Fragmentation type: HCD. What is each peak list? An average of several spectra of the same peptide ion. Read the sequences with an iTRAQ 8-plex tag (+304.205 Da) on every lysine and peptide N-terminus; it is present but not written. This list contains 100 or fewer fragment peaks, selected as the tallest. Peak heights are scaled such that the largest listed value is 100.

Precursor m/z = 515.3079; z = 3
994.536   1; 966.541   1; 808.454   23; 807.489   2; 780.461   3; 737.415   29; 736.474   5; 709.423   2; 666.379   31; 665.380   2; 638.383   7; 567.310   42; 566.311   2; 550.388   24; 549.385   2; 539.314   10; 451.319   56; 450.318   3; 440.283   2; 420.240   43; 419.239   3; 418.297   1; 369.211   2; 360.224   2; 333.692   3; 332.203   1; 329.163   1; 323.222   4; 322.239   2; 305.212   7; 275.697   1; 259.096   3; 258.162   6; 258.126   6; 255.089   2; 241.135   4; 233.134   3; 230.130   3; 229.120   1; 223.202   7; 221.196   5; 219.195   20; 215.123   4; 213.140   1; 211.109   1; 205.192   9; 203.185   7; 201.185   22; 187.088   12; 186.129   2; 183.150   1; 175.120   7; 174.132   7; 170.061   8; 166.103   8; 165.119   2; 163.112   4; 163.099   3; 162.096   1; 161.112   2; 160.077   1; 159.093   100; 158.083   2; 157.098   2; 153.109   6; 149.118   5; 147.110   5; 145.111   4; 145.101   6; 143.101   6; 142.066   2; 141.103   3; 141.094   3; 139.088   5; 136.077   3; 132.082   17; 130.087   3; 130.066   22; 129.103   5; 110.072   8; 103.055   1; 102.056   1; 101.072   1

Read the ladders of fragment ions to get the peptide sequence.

The precursor sits at m/z 515.3079 with charge 3+, so the neutral mass is 1542.902 Da.

Reading from the C-terminal end, the y series starts at water plus a proton (19.018):
y1 451.319: +432.301 = K(+304.21)
y2 550.388: +99.069 = V
y3 736.474: +186.086 = W
Beyond the last y ion, up to the whole peptide (MH+): 807.44 = a gap that this step does not resolve

b series | from N-terminus | start H+ (1.007):
b1 420.240: +419.233 = D with the terminal +304.21
b2 567.310: +147.070 = F
b3 666.379: +99.069 = V
b4 737.415: +71.036 = A
b5 808.454: +71.039 = A
b6 994.536: +186.082 = W
From: last b ion; to: whole peptide (MH+ - H2O); difference: 531.36 = possibly K(+304.21) + V

Peptide matched to the spectrum: DFVAAWVK, computed mass 1542.902 Da.

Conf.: firm
Peak annotations: 159.09 = Imm-W, 230.13 = int(AW-CO), 258.13 = int(AW), 275.70 = y2(2+), 305.21 = cleaved tag, 329.16 = int(AAW), 360.22 = y3-NH3(2+), 420.24 = b1, 451.32 = y1, 539.31 = a2, 550.39 = y2, 567.31 = b2, 638.38 = a3, 666.38 = b3, 709.42 = a4, 736.47 = y3, 737.42 = b4, 780.46 = a5, 808.45 = b5, 966.54 = a6, 994.54 = b6